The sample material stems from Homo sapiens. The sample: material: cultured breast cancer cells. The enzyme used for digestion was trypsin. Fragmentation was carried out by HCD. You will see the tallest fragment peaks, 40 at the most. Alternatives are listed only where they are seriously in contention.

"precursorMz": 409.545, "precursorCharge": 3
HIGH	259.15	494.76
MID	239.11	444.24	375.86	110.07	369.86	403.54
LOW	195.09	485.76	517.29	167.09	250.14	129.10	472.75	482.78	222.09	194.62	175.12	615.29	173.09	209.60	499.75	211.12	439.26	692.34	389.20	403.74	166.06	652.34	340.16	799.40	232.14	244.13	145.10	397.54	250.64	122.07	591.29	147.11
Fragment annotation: y1 +R = 175.12 | y2 +G = 232.14 | y3++ +R = 194.62 | y4 +E = 517.29 | y4++ = 259.15 | y8++ = 444.24 | y9++ +T = 494.76 | y10+++ +H = 375.86 | b2 +TH = 239.11 | b3 +T = 340.16 | y4-H2O++ = 250.14 | y4-NH3++ = 250.64 | y5-NH3 = 615.29 | y7-NH3 = 799.40 | y9-H2O++ = 485.76 | b7-H2O = 692.34 | a2 = 211.12 | prec-H2O+++ = 403.54 | int TA-CO = 145.10 | int TA = 173.09 | int TAA = 244.13 | immonium H = 110.07
Shortlist:
1. THTAAIDERGR	confident, 99%
Mods: none; Share of listed intensity explained: 77%; Cleavages seen: 7 of 10; Taxon: Homo sapiens; Order not shown by the fragments: A4-D7